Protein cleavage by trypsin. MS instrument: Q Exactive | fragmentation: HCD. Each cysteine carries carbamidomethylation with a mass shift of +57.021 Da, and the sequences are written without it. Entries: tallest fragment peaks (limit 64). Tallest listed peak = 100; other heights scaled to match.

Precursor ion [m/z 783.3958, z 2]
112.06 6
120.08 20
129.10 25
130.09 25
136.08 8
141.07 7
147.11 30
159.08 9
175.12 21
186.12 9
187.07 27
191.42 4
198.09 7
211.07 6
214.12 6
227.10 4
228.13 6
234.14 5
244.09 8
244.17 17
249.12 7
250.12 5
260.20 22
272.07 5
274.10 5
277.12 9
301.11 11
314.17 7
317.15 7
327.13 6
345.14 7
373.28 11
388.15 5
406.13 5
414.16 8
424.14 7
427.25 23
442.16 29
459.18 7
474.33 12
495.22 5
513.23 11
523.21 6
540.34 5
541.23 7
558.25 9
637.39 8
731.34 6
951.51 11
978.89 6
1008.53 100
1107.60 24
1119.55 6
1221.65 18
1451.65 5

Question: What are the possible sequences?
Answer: ASGENVGGQEYTLIK (confident, 99%)

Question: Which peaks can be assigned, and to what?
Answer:
147.11 → y1
260.20 → y2
373.28 → y3
474.33 → y4
637.39 → y5
951.51 → y8
1008.53 → y9
1107.60 → y10
1221.65 → y11
159.08 → b2
345.14 → b4
459.18 → b5
558.25 → b6
129.10 → y1-H2O
130.09 → y1-NH3
141.07 → b2-H2O
198.09 → b3-H2O
327.13 → b4-H2O
442.16 → b5-NH3
541.23 → b6-NH3
317.15 → a4
186.12 → int NV-CO
187.07 → int GE
214.12 → int NV
244.09 → int EN
274.10 → int SGE
301.11 → int GEN
388.15 → int SGEN
136.08 → imm Y